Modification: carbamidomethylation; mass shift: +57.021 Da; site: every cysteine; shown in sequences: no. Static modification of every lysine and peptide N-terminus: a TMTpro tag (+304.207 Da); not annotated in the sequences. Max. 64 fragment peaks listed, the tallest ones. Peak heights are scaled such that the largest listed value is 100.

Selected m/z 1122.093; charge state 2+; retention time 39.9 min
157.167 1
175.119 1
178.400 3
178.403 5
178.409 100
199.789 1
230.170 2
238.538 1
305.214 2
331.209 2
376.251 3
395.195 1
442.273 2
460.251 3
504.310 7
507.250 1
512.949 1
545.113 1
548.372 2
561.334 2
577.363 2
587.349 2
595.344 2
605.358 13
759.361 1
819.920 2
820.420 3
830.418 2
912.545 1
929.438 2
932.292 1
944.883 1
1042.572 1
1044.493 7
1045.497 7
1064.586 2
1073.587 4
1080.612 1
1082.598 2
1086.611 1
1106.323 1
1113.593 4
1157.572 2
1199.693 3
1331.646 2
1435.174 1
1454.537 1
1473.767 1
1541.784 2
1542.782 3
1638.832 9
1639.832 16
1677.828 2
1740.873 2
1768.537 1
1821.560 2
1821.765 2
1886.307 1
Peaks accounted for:
m/z 1639.832: y16 isotope
m/z 605.358: b3
m/z 1638.832: y16
m/z 504.310: b2
m/z 1045.497: y10 isotope
m/z 1044.493: y10
m/z 376.251: b1
m/z 460.251: y4
m/z 1542.782: y15 isotope
m/z 820.420: y16^2 isotope
m/z 1199.693: b9
m/z 1331.646: y13
m/z 577.363: a3
m/z 305.214: tag ion
m/z 1541.784: y15
m/z 929.438: y9-H2O
m/z 1157.572: y11
m/z 331.209: y3
m/z 595.344: int(PPISSL)
m/z 587.349: b3-H2O
m/z 819.920: y16^2
m/z 175.119: y1
m/z 912.545: b6
m/z 759.361: y7
m/z 1086.611: b8
Suggested sequence: AQTPPISSLPTSPSDEVGR
Conf.: firm
Next best: -
Mods: only the fixed ones
Monoisotopic mass: 2242.1766 Da
Explained intensity: 39%
Backbone bonds with an ion: 11 of 18
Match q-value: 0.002
Protein match: Probable E3 ubiquitin-protein ligase HERC1 (HERC1, Q15751)
Organism: Homo sapiens
Precursor neutral mass: 2242.171 Da
Residues the ladder does not order: P5-I6, P10-S12, P13-D15, V17-G18

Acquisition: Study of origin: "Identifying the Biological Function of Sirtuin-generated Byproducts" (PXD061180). Sample species: Homo sapiens. Sample conditions: strain: HCT116; material: cell lysate; extract: soluble fraction after 48-58 °C heat gradient; multiplexed treatments: water control, O-acetyl-ADP-ribose, ADP-ribose, nicotinamide, NAD, AMP (1 mM each). Peptides were produced with trypsin as the protease. Mass spectrometer: Orbitrap Fusion Lumos. Fragmentation method: HCD.